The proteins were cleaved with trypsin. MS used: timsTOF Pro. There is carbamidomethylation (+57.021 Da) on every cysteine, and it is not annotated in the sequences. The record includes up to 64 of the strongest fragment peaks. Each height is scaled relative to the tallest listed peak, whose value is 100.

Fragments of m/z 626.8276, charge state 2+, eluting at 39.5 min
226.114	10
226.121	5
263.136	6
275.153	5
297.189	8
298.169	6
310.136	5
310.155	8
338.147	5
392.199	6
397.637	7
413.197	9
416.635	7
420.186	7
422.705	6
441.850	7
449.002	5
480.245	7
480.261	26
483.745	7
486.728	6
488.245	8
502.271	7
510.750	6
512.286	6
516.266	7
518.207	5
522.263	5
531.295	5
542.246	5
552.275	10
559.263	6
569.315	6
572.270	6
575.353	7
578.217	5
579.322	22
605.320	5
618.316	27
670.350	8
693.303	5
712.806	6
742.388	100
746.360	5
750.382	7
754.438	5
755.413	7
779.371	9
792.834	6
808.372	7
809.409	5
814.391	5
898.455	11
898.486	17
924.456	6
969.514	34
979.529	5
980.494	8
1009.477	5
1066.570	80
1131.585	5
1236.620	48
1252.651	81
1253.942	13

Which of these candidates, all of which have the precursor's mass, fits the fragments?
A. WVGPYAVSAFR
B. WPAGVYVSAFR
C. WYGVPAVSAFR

Result: B, WPAGVYVSAFR. Matched b and y fragment ions: 3 for A, 6 for B and 3 for C.

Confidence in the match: very strong, 99%
Peak labels: 742.388: y6, 1252.651: p, 1066.570: y10, 969.514: y9, 618.316: p-NH3²⁺, 480.261: y4, 579.322: y5, 898.486: y8